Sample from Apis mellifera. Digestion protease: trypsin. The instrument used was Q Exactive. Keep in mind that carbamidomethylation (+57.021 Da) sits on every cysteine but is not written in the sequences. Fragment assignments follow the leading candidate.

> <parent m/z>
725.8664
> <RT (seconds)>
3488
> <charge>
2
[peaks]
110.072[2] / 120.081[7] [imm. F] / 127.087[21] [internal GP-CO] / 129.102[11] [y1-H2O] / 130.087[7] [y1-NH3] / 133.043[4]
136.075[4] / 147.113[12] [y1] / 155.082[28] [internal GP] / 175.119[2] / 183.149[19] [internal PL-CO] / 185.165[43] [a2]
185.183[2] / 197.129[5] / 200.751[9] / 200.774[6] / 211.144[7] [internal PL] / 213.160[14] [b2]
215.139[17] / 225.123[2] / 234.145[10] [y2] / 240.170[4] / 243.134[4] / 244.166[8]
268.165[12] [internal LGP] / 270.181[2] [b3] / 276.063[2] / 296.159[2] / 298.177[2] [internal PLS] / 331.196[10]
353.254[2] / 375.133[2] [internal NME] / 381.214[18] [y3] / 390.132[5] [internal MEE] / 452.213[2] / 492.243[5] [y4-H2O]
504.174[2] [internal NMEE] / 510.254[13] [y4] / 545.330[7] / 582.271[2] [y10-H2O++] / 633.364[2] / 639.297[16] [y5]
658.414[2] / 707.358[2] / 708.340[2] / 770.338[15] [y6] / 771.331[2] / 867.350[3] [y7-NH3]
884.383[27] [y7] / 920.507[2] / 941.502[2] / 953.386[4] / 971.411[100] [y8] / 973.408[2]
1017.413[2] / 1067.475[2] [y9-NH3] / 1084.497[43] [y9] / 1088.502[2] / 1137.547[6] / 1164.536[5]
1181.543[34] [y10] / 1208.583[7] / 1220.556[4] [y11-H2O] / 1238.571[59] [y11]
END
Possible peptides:
* VLGPLSNMEEFSK [very strong, 99%]
Elemental formula: C64H103N15O21S
Monoisotopic mass: 1449.7174 Da
Mass error: +0.6 ppm
Explained intensity: 80%
Cleavages seen: 11 of 12
From protein: Neprilysin-2 isoform X1 (410380, A0A7M7R4N2)